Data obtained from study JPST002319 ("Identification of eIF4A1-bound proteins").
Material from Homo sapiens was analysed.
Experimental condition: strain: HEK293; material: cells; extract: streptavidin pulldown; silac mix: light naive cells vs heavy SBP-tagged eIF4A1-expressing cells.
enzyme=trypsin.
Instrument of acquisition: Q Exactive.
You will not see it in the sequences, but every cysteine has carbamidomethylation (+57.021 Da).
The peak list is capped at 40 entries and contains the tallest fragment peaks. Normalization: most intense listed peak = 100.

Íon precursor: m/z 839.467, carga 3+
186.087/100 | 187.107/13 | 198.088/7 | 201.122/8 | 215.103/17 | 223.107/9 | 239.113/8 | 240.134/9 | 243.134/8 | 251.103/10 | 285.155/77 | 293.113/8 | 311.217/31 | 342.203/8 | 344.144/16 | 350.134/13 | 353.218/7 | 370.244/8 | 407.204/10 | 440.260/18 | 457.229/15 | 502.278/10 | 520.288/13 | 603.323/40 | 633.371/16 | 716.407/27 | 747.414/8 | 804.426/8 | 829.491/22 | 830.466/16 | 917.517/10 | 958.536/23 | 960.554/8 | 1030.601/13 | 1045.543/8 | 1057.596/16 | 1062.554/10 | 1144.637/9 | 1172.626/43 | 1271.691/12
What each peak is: [(186.087, "b2"), (187.107, "int. VD-CO"), (201.122, "int. TV"), (215.103, "int. VD"), (239.113, "int. HT"), (243.134, "int. EL"), (285.155, "b3"), (293.113, "int. YE"), (311.217, "y3"), (342.203, "int. VEL"), (344.144, "int. DVE"), (350.134, "int. YEG"), (407.204, "int. PAHT"), (440.260, "y4"), (457.229, "int. DVEL"), (520.288, "int. PAHTL"), (603.323, "y5"), (633.371, "int. PAHTLL"), (716.407, "y6"), (804.426, "b8"), (829.491, "y7"), (917.517, "b9"), (958.536, "y8"), (1030.601, "b10"), (1057.596, "y9"), (1144.637, "b11"), (1172.626, "y10"), (1271.691, "y11")]
Candidates:
1. GQVLPAHTLLNTVDVELIYEGVK(+8.01), probability 99%
Elemental formula: C108[13C]6H186N26[15N]2O35
Monoisotopic mass: 2515.3777 Da
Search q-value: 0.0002
Protein match: Acetyl-CoA carboxylase 1 (ACACA, Q13085)
Species: Homo sapiens
Observed mass: 2515.379 Da